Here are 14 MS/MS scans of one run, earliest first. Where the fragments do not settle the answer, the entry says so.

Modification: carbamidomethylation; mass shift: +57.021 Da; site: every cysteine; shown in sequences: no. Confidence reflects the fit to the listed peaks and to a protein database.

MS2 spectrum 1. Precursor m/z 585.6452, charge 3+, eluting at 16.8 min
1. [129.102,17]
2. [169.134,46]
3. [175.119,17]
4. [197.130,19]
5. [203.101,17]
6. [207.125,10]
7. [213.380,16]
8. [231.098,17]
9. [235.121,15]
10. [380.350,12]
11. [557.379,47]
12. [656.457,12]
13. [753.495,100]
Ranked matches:
- TEEHSPSPHPVIAVVR: 0.90
Theoretical neutral mass: 1753.9111 Da
Peak annotations:
internal PV-CO 169.134
y1 175.119
internal PV 197.130
a2 203.101
internal PH-CO 207.125
b2 231.098
internal PH 235.121
y5 557.379
y7 753.495

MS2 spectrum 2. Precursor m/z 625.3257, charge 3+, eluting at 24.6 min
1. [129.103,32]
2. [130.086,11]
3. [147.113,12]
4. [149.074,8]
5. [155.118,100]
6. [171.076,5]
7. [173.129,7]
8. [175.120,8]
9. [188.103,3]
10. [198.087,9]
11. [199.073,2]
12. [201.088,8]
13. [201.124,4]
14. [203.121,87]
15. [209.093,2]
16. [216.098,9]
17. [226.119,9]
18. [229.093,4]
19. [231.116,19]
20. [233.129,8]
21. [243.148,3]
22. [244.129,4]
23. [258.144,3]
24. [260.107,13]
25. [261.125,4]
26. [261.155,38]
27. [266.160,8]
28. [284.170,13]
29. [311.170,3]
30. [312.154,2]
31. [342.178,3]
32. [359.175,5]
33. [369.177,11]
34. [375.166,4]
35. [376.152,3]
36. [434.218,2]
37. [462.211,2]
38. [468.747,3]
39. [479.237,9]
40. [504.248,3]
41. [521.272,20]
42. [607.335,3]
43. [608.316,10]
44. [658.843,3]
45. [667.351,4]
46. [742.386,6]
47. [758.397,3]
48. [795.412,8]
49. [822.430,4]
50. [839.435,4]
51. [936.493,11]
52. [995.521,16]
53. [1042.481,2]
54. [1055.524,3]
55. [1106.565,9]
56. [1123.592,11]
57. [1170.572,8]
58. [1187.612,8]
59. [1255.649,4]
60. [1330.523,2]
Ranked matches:
- VMQSLGAPRPTTNPYNK: 0.90
Theoretical neutral mass: 1872.9516 Da
Peak annotations:
y1-H2O 129.103
y1-NH3 130.086
y1 147.113
a2 203.121
internal GAP 226.119
b2 231.116
y2-NH3 244.129
internal SLG 258.144
y2 261.155
b3 359.175
internal NPY 375.166
y4-NH3 504.248
y4 521.272
internal PRPTTN 667.351
y14 2+ 758.397
y15 2+ 822.430
y10 1187.612

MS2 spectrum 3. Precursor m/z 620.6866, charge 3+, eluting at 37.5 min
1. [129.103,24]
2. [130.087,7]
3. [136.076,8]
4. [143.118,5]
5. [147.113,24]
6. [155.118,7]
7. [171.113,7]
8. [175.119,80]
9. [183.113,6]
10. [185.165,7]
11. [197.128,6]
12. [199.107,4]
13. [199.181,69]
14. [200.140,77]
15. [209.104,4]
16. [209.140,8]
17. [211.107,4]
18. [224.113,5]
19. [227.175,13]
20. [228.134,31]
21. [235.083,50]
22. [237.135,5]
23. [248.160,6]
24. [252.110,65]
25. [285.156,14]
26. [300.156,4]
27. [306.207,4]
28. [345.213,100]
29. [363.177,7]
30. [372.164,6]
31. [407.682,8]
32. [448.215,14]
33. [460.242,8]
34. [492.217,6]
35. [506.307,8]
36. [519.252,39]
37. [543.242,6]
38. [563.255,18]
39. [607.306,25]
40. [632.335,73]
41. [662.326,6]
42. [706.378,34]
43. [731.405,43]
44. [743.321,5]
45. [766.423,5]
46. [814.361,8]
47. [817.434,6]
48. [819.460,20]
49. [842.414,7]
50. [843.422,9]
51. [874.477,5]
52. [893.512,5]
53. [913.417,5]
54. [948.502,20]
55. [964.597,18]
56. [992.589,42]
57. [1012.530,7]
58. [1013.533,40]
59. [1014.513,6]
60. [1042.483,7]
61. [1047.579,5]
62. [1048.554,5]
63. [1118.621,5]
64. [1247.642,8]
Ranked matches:
- ILGEGRPLGVHVIASADR: 0.90
Theoretical neutral mass: 1859.0377 Da
Peak annotations:
y1 175.119
a2 199.181
b2 227.175
internal LGE 300.156
y4 448.215
y5 519.252
y6 632.335
y7 731.405
y16 2+ 817.434
b9 893.512
a10 964.597
b10 992.589
Further peaks fit a co-eluting peptide: NHPGHAEAVEIVFDPTK, charge 3, m/z 620.98; its peaks: y1 147.113, y2 248.160, b2 252.110, y3 345.213, y4 460.242, b5 543.242, y5 607.306, y6 706.378, b7 743.321, b8 814.361, y7 819.460, y8 948.502, y9 1047.579

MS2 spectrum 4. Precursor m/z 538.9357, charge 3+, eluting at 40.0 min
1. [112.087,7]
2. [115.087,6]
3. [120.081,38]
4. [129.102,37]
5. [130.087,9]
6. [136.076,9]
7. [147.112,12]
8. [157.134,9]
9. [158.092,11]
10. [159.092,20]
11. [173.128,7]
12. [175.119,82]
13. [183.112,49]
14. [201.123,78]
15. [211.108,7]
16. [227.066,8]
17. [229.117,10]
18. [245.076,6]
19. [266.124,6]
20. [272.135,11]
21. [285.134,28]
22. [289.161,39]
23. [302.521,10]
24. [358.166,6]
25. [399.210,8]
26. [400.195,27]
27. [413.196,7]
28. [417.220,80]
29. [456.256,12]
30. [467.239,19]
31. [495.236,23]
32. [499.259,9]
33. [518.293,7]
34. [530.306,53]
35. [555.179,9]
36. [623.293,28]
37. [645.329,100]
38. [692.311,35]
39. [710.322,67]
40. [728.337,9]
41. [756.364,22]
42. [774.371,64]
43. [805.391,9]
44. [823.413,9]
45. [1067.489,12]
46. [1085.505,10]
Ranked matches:
- EVFHQSLEDLQNR: 0.99
Theoretical neutral mass: 1613.7798 Da
Peak annotations:
imm R-NH3 112.087
imm F 120.081
y1-NH3 158.092
y1 175.119
a2 201.123
b2-H2O 211.108
internal ED-H2O 227.066
b2 229.117
internal ED 245.076
internal HQ 266.124
y2-NH3 272.135
internal FH 285.134
y2 289.161
y3-H2O 399.210
y3-NH3 400.195
internal FHQ 413.196
y3 417.220
b4-H2O 495.236
y4 530.306
b5-H2O 623.293
y5 645.329
b6-H2O 710.322
b6 728.337
y6-H2O 756.364
y6 774.371
b7-H2O 823.413
b9-H2O 1067.489
b9 1085.505

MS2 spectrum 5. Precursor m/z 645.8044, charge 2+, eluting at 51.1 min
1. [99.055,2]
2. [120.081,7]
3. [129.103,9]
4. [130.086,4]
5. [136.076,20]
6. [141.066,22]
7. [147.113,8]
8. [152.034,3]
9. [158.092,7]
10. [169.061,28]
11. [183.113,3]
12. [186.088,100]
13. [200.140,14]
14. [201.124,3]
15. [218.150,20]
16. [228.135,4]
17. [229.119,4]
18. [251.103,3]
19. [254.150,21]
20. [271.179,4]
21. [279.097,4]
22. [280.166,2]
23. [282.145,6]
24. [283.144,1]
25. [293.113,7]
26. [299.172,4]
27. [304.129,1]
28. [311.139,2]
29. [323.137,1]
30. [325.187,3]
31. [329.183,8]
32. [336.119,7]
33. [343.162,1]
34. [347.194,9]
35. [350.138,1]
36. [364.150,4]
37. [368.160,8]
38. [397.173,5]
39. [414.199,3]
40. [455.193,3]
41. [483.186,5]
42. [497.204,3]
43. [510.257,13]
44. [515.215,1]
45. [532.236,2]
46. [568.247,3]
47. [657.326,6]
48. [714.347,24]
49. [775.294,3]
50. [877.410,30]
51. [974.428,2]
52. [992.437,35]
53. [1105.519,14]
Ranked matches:
- ANIDYGFYEAK: 0.99
Theoretical neutral mass: 1289.5928 Da
Peak annotations:
imm F 120.081
y1-H2O 129.103
y1-NH3 130.086
imm Y 136.076
y1 147.113
a2 158.092
b2-NH3 169.061
b2 186.088
y2-H2O 200.140
y2-NH3 201.124
y2 218.150
internal NI 228.135
internal ID 229.119
internal DY-CO 251.103
a3 271.179
internal DY 279.097
b3-NH3 282.145
internal FY-CO 283.144
internal YE 293.113
b3 299.172
internal FY 311.139
y3-H2O 329.183
internal DYG 336.119
internal NID 343.162
y3 347.194
internal YEA 364.150
internal YGF 368.160
b4-NH3 397.173
b4 414.199
internal DYGF 483.186
internal GFYE 497.204
y4 510.257
y5 657.326
y6 714.347
y7 877.410
y8-H2O 974.428
y8 992.437
y9 1105.519

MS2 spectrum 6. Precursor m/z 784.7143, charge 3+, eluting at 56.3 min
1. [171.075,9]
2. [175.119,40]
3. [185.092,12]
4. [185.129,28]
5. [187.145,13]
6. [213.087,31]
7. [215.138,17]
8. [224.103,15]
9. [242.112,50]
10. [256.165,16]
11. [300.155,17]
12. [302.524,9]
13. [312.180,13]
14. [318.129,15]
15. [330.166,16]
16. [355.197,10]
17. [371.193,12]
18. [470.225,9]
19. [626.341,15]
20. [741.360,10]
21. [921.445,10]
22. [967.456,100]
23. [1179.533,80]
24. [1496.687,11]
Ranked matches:
- ASTLDLAALTTDPDPEDEGKHR: 0.90
Theoretical neutral mass: 2351.1241 Da; From protein: Fibronectin type III (MLI01_16140, A0A4Y4B7G3)
Peak annotations:
y1 175.119
internal DP-CO 185.092
internal LA 185.129
internal TL-CO 187.145
internal DP 213.087
internal TL 215.138
b3-H2O 242.112
internal LAA 256.165
internal DLA 300.155
y2 312.180
internal TTD 318.129
internal TLD 330.166
b4-H2O 355.197
internal DLAA 371.193
b5-H2O 470.225
y5 626.341
y6 741.360
y8 967.456
y10 1179.533
y13 1496.687

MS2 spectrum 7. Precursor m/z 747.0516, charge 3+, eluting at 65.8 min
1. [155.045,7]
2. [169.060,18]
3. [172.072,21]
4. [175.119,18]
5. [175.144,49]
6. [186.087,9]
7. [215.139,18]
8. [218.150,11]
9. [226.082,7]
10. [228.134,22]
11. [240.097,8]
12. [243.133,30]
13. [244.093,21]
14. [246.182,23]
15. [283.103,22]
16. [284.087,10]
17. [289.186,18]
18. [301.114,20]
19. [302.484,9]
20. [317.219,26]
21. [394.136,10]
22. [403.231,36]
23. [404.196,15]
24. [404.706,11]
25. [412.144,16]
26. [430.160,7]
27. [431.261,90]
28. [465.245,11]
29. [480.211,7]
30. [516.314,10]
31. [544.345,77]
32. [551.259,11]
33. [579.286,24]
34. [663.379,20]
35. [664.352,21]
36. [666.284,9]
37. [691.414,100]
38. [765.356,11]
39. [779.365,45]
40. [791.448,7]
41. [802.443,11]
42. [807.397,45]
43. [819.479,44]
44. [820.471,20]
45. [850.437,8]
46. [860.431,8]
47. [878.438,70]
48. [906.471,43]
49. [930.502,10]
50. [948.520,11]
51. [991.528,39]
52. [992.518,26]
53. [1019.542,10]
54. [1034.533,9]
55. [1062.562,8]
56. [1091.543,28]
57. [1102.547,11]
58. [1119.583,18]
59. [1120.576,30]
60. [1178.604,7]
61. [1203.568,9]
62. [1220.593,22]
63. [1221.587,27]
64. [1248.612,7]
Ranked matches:
- LNALTLAMYEQLGEAFAEVR: 0.90
Theoretical neutral mass: 2238.1355 Da
Peak annotations:
y1 175.119
b2 228.134
y3 403.231
y14 2+ 807.397
y8-H2O 860.431
y8 878.438
b9 991.528
y10 1119.583
b10 1120.576

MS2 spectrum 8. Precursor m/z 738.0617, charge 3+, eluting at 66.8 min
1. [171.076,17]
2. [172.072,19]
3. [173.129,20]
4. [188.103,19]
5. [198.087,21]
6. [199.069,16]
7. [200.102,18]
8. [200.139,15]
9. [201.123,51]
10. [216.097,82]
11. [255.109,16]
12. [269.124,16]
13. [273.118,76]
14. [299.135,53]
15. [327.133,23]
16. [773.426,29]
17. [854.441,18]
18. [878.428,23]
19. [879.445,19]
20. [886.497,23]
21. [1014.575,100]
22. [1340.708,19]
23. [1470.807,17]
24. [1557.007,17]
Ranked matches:
- TNGAAQSIIDNIGAISRPTAGGK: 0.60
Peak annotations:
internal NG 172.072
internal SI-CO 173.129
a2 188.103
b2-H2O 198.087
b2-NH3 199.069
internal AQ 200.102
internal SI 201.123
b2 216.097
b3-H2O 255.109
b3 273.118
b4-NH3 327.133
y8 773.426
y11 1014.575

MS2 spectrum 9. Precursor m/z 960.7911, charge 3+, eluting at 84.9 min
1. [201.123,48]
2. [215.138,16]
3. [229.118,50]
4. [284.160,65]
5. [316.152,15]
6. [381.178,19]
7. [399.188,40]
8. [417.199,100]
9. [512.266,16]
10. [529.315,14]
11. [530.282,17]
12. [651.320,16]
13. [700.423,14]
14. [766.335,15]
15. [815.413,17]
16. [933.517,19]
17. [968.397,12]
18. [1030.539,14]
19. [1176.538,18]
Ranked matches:
- TSIDLNSDLGENVADRIVSDDESM(+15.99)LR: 0.60
Peak annotations:
internal SI 201.123
internal ID 229.118
b3-H2O 284.160
internal SID 316.152
b4-H2O 399.188
b4 417.199
b5-H2O 512.266
b5 530.282
y5 651.320
y6 766.335
y8 968.397

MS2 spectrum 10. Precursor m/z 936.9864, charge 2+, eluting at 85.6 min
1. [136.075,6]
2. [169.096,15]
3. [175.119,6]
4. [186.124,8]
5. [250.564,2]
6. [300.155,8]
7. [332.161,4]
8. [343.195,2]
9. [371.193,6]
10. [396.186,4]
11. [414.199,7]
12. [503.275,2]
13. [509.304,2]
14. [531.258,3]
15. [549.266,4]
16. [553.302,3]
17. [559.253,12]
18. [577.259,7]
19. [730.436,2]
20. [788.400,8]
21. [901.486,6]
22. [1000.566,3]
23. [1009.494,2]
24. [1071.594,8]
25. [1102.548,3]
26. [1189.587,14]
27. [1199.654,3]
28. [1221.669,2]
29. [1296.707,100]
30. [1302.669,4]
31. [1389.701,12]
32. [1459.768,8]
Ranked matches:
- TGSPAYPGAAVLGVEAAWR: 0.99
Theoretical neutral mass: 1871.9530 Da
Peak annotations:
imm Y 136.075
internal PA 169.096
y1 175.119
internal VEA 300.155
internal PAY 332.161
internal VEAA 371.193
b5-H2O 396.186
b5 414.199
y4 503.275
internal PGAAVL 509.304
a6 549.266
b6-H2O 559.253
b6 577.259
y7 788.400
y8 901.486
y9 1000.566
y10 1071.594
y12 1199.654
y13 1296.707
y14 1459.768

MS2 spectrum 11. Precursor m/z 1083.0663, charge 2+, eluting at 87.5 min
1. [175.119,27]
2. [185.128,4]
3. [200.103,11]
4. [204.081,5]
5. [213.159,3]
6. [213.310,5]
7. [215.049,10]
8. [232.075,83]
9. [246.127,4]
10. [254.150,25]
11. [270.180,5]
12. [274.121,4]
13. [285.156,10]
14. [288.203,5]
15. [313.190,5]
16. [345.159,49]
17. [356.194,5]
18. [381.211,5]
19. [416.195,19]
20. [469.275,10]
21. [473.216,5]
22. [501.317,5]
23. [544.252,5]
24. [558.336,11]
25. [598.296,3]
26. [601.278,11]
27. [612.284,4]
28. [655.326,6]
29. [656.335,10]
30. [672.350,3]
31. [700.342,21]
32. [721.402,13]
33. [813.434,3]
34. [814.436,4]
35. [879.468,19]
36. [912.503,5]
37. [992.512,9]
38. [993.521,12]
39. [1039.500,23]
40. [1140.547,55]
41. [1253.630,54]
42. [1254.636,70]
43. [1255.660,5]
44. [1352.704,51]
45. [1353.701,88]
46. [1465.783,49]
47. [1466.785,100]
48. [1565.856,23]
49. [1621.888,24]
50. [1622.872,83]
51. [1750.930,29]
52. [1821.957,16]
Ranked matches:
- ACIAQGVIVLTCGTYGNVIR: 0.99
Theoretical neutral mass: 2164.1133 Da; From protein: 4-aminobutyrate aminotransferase (gabT, A0A4Y4B4Y3)
Peak annotations:
y1 175.119
internal IA 185.128
internal AQ 200.103
a2 204.081
internal VI 213.159
b2 232.075
internal CI-CO 246.127
internal GVI 270.180
internal CI 274.121
internal QGV 285.156
y2 288.203
internal IAQ 313.190
b3 345.159
internal AQGV 356.194
b4 416.195
internal CIAQ 473.216
y4 501.317
b5 544.252
y5 558.336
b6 601.278
a7 672.350
b7 700.342
y6 721.402
b8 813.434
y8 879.468
b9 912.503
y9 1039.500
y10 1140.547
y11 1253.630
y11 iso1 1254.636
y12 1352.704
y13 1465.783
y15 1621.888

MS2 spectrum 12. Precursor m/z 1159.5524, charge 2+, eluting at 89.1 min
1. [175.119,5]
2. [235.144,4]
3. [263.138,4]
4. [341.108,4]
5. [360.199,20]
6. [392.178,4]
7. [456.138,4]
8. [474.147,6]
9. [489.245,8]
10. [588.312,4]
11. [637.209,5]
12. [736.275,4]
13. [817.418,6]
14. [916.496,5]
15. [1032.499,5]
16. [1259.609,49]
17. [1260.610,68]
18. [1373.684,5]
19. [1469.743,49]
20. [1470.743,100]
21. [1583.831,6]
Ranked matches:
- VYENDDLPLPMDVTGAVEGQR: 0.99
Theoretical neutral mass: 2317.0896 Da; From protein: Helix-turn-helix domain-containing protein (NMQ05_12465, A0ACD4B2Q4)
Peak annotations:
y1 175.119
a2 235.144
b2 263.138
y3 360.199
b3 392.178
internal ENDD 474.147
y4 489.245
y5 588.312
b6 736.275
y8 817.418
y9 916.496
y12 1259.609
y12 iso1 1260.610
y14 1469.743

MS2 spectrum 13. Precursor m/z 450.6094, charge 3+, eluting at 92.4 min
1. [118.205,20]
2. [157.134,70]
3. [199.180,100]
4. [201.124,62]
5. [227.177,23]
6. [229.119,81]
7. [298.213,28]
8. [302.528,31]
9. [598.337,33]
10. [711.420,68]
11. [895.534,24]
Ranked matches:
- LDLLAILASHGVK: 0.90
Theoretical neutral mass: 1348.8078 Da
Peak annotations:
internal LL-CO 199.180
a2 201.124
internal LL 227.177
b2 229.119
internal LLA 298.213
y6 598.337
y7 711.420
y9 895.534

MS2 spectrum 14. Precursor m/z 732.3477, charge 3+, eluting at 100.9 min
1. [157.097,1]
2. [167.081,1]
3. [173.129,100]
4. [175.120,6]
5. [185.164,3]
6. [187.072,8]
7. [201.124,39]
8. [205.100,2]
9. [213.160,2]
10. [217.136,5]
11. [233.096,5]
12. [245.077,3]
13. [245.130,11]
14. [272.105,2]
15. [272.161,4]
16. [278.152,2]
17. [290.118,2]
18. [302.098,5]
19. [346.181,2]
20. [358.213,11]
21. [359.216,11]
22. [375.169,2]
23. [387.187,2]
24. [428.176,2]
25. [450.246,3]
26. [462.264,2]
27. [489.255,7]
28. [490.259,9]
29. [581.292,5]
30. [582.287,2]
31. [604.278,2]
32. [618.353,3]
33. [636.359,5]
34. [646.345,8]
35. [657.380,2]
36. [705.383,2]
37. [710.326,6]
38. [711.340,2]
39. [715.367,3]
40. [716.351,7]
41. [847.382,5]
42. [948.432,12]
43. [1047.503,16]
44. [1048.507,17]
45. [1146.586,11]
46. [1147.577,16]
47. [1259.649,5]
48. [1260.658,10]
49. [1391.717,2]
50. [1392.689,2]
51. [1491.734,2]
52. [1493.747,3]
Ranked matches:
- SLADEGMTMLVVTHEMGFAR: 0.99
Theoretical neutral mass: 2194.0221 Da; From protein: Amino acid ABC transporter ATP-binding protein (NMQ05_03680, A0ACD4B802)
Peak annotations:
a2 173.129
y1 175.120
internal LV-CO 185.164
internal AD 187.072
b2 201.124
internal MT-CO 205.100
internal LV 213.160
internal ML-CO 217.136
internal MT 233.096
internal DE 245.077
internal ML 245.130
internal GMT-H2O 272.105
b3 272.161
internal GMT 290.118
internal DEG 302.098
internal TML 346.181
b4 387.187
y4 450.246
y5 581.292
y6 710.326
y7 847.382
y8 948.432
y9 1047.503
y9 iso1 1048.507
y10 1146.586
y11 1259.649
y13 1491.734

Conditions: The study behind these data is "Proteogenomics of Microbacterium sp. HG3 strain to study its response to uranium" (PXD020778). Sample: Microbacterium sp. Sample details: strain: HG3. Enzyme: trypsin. Data acquired on Q Exactive HF.